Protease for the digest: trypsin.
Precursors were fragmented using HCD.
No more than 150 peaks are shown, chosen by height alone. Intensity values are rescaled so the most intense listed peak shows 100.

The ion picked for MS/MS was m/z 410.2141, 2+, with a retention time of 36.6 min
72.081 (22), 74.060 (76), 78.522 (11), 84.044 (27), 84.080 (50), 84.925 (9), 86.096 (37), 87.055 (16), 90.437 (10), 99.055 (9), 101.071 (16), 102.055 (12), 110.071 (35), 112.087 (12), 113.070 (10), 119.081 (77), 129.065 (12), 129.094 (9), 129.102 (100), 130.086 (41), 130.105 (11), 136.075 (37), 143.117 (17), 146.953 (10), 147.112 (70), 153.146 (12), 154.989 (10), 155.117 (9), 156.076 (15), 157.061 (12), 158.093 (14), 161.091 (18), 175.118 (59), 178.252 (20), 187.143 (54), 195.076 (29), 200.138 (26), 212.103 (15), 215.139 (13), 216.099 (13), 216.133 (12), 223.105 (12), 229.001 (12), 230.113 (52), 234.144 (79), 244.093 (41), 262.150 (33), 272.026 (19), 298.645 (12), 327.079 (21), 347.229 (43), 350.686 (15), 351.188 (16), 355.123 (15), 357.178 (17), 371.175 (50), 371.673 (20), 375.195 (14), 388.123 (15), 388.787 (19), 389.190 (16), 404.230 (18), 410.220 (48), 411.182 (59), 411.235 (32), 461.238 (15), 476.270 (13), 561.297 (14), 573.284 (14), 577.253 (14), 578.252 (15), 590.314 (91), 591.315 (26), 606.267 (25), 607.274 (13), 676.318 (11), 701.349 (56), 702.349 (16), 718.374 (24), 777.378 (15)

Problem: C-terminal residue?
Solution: Lysine, i.e. K.

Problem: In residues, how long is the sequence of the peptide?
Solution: It contains 7 residues.

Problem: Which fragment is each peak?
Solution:
  147.112 y1 +K
  234.144 y2 +S
  347.229 y3 +L
  476.270 y4 +E
  590.314 y5 +N
  718.374 y6 +Q
  230.113 b2 +TQ
  129.102 y1-H2O
  130.086 y1-NH3
  216.133 y2-H2O
  573.284 y5-NH3
  701.349 y6-NH3
  350.686 y6-H2O 2+
  212.103 b2-H2O
  74.060 a1
  357.178 int(NEL)
  84.044 E-H2O immonium
  84.080 K-NH3 immonium
  86.096 L/I immonium
  87.055 N immonium
  101.071 Q immonium
  102.055 E immonium
  130.105 y1-H2O isotope
  591.315 y5 isotope
  702.349 y6-NH3 isotope

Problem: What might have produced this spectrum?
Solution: TQNELSK
Est. probability: 0.99

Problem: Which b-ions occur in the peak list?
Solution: b2.

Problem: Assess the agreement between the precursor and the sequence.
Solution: The calculated m/z equals 410.2140; accordingly, the error equals +0.3 ppm.

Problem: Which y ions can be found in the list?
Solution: y1, y2, y3, y4, y5 and y6.